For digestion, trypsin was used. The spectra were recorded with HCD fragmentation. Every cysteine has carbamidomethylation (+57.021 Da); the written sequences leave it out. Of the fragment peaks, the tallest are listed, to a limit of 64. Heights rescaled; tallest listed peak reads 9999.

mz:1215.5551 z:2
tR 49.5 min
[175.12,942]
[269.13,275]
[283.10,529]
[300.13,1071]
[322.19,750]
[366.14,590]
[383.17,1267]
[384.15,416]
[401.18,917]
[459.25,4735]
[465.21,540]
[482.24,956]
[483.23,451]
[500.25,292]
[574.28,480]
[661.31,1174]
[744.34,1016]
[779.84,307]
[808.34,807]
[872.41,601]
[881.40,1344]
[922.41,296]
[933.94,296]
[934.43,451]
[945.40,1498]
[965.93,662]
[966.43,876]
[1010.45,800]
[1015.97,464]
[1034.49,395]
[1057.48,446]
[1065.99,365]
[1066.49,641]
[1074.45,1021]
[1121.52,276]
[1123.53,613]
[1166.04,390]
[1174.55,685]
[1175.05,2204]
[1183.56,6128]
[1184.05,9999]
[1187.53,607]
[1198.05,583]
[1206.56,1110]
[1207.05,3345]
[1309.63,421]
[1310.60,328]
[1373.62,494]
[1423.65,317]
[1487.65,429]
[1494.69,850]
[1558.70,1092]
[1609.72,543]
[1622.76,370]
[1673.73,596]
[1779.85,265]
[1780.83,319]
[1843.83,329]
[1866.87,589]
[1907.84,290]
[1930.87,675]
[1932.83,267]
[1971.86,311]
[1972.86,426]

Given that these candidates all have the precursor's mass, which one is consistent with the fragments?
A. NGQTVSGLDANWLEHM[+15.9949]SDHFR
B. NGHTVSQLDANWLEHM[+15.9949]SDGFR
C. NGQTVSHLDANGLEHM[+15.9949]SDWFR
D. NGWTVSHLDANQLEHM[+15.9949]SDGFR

The answer is A, NGQTVSGLDANWLEHM[+15.9949]SDHFR.

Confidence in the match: very strong
Peak labels: y1 175.12 | b3-17 283.10 | b3 300.13 | y2 322.19 | b4-18 383.17 | b4-17 384.15 | b4 401.18 | y3 459.25 | b5-18 482.24 | b5-17 483.23 | b5 500.25 | y4 574.28 | y5 661.31 | y6-64 744.34 | y12^2 779.84 | y6 808.34 | b9 872.41 | y7-64 881.40 | y15^2 922.41 | y16-64^2 933.94 | y16-64^2+i 934.43 | y7 945.40 | y16^2 965.93 | y16^2+i 966.43 | y8-64 1010.45 | y18^2 1065.99 | y8 1074.45 | y19-17^2 1121.52 | y9-64 1123.53 | prec-64^2 1183.56 | prec-64^2+i 1184.05 | y9 1187.53 | prec-18^2 1206.56 | prec-17^2 1207.05 | y10 1373.62 | y11-64 1423.65 | y11 1487.65 | y12-64 1494.69 | y12 1558.70 | y13-64 1609.72 | b15 1622.76 | y13 1673.73 | y15 1843.83 | y16-64 1866.87 | y16 1930.87 | b18 1971.86 | b18+i 1972.86